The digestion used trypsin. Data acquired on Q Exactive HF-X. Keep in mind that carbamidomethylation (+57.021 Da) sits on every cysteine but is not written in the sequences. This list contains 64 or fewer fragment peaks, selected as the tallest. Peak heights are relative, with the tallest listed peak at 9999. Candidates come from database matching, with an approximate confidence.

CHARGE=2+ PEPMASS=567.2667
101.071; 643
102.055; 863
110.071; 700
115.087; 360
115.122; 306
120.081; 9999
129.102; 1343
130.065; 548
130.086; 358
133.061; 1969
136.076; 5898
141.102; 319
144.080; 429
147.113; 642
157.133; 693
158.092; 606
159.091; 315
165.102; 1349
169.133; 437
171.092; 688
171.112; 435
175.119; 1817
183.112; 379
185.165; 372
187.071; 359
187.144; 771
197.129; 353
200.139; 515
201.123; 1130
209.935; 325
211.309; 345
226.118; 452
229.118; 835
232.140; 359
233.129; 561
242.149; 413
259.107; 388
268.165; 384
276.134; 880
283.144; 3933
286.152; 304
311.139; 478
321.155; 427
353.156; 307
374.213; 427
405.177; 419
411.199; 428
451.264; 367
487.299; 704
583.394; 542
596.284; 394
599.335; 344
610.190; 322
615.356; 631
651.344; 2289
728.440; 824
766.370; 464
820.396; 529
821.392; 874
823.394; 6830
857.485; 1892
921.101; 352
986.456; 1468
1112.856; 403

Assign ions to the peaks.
[(120.081, "imm. F"), (823.394, "y7+"), (136.076, "imm. Y"), (283.144, "a2+"), (651.344, "y5+"), (175.119, "y1+"), (986.456, "y8+"), (102.055, "imm. E"), (158.092, "y1-NH3+"), (311.139, "b2+"), (766.370, "y6+"), (321.155, "y2-NH3+"), (451.264, "y3+"), (187.071, "internal DA")]

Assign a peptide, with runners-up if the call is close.
FYGDAELYR, secure

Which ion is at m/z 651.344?
The m/z 651.344 peak is y5+, meaning the last 5 residues (AELYR), charge 1+.

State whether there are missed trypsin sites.
None were missed.

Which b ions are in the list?
b2.

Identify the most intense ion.
Identity of m/z 120.081: imm. F - the immonium ion of phenylalanine.